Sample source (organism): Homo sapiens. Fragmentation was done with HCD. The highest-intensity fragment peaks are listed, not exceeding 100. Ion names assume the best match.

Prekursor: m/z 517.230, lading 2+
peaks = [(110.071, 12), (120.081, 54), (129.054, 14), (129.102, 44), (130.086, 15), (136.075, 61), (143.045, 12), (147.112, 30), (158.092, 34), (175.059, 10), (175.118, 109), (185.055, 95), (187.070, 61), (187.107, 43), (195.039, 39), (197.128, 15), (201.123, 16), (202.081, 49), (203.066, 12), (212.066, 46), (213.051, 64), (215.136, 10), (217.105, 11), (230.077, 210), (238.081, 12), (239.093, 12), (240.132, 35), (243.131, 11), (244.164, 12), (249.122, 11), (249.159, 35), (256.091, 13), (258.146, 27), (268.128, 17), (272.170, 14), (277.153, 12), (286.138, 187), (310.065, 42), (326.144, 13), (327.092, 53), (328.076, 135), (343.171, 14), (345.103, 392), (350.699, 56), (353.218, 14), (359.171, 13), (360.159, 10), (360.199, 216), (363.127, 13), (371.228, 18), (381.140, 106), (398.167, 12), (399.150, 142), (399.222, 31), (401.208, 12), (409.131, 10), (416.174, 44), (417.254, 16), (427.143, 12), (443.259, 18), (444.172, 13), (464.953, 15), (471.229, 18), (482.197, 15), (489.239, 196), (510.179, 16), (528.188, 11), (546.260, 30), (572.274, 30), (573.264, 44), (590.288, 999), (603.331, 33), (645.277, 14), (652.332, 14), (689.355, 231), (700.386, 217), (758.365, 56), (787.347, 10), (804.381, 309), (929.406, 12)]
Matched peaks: 175.118 [y1], 360.199 [y3], 489.239 [y4], 590.288 [y5], 689.355 [y6], 804.381 [y7], 230.077 [b2], 345.103 [b3], 444.172 [b4], 158.092 [y1-NH3], 343.171 [y3-NH3], 471.229 [y4-H2O], 572.274 [y5-H2O], 573.264 [y5-NH3], 212.066 [b2-H2O], 213.051 [b2-NH3], 327.092 [b3-H2O], 328.076 [b3-NH3], 427.143 [b4-NH3], 528.188 [b5-NH3], 202.081 [a2], 416.174 [a4], 187.070 [EG internal], 201.123 [VT internal]
Best hit: DNDVTEGQR
Confidence in the match: 0.99
Modified residues: none
Calculated mass: 1032.4472 Da
Matched intensity: 64%
Taxon: Homo sapiens
Neutral mass: 1032.445 Da
Residues the ladder does not order: D1-N2, G7-Q8